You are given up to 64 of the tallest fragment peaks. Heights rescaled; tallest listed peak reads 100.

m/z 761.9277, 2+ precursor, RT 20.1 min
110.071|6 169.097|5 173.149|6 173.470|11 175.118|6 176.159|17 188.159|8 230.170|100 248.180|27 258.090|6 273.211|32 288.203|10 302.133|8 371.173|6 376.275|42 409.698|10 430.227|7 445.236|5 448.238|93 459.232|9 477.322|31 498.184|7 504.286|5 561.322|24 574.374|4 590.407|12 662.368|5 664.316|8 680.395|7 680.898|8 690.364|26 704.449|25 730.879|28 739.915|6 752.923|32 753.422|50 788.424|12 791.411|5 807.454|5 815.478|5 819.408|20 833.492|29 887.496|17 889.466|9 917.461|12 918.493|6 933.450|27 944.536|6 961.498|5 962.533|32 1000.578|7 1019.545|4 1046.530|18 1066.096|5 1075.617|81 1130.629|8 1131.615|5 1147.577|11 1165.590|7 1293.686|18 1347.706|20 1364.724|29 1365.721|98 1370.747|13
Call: (tmt)-W(diox)LEENLTK(tmt)
Confidence: good
Could also be: nothing close
Modifications: a TMT 6/10/11-plex tag on the N-terminus, dioxidation on W1 and a TMT 6/10/11-plex tag on K8
Calculated monoisotopic mass: 1521.8445 Da
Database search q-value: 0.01
Source protein: Putative chaperone binding protein (CTHT_0043630, G0S8W2)
Taxon: Chaetomium thermophilum
Residues the ladder does not order: none
Peak identities:
376.275,y1
477.322,y2
590.407,y3
704.449,y4
833.492,y5
962.533,y6
1075.617,y7
448.238,b1
561.322,b2
690.364,b3
819.408,b4
933.450,b5
1046.530,b6
1147.577,b7
815.478,y5-H2O
662.368,a3
791.411,a4
752.923,precursor-H2O^2
230.170,tag ion
753.422,precursor-H2O^2+i

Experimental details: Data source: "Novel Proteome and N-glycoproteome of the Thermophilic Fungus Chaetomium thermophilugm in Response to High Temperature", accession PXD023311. Sample origin: Thermochaetoides thermophila. The study asks how the thermophilic fungus Chaetomium thermophilum adapts to high temperature. Mycelia grown for 3 days at the minimum, optimum and maximum growth temperatures (30, 50 and 55 °C) were compared by TMT-labelled quantitative proteomics and HILIC-enriched N-glycoproteomics. Conditions of this sample: strain: CGMCC 3.17990; material: mycelium; medium: CCM medium; time: 3 days growth; temperature: 30, 50 and 55 °C mixed in one TMT set; fraction: 14. The sample was digested using trypsin. Recorded with HCD fragmentation (instrument: Q Exactive Plus).